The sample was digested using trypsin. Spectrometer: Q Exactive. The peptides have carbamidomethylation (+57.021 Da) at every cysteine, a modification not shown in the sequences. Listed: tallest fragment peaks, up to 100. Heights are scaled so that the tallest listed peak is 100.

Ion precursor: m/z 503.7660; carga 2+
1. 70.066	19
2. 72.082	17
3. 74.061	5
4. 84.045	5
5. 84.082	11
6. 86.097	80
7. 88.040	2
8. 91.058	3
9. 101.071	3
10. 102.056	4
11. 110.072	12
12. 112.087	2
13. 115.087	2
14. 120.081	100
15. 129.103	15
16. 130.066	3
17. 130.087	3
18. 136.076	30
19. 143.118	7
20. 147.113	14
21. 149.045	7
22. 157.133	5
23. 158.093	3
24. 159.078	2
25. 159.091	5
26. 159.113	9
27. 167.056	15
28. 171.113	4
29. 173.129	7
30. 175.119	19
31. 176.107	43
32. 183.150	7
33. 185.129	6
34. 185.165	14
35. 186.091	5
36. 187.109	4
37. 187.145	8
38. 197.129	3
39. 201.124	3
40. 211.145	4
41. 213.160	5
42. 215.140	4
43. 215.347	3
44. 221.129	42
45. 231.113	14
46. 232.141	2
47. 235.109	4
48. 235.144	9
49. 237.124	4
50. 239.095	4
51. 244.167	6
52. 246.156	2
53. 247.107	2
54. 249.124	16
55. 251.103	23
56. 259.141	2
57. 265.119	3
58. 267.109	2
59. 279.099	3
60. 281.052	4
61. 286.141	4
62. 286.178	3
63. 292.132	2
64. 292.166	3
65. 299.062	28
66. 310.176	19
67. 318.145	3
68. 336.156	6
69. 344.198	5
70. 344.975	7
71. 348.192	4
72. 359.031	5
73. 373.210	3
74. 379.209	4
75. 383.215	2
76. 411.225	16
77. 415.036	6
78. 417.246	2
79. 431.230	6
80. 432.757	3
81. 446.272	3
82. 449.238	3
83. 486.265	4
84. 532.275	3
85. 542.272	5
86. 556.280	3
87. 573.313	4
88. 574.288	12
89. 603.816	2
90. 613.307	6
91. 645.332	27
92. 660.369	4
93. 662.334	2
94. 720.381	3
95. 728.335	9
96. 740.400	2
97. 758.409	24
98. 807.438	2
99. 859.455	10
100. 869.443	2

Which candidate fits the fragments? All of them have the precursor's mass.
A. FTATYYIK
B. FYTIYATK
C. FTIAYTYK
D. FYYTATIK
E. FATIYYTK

C

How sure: 99%
What each peak is:
74.06 → imm(T)
84.08 → imm(K-NH3)
86.10 → imm(L/I)
120.08 → imm(F)
129.10 → y1-H2O+
130.09 → y1-NH3+
136.08 → imm(Y)
147.11 → y1+
157.13 → IA-CO internal
185.13 → IA internal
187.15 → TI-CO internal
197.13 → TI-H2O internal
215.14 → TI internal
221.13 → a2+
231.11 → b2-H2O+
235.11 → AY internal
237.12 → YT-CO internal
247.11 → YT-H2O internal
249.12 → b2+
265.12 → YT internal
286.18 → TIA internal
292.17 → y2-H2O+
310.18 → y2+
318.15 → AYT-H2O internal
336.16 → AYT internal
344.20 → b3-H2O+
348.19 → IAY internal
411.23 → y3+
449.24 → TIAY internal
556.28 → y4-H2O+
574.29 → y4+
645.33 → y5+
740.40 → y6-H2O+
758.41 → y6+
859.46 → y7+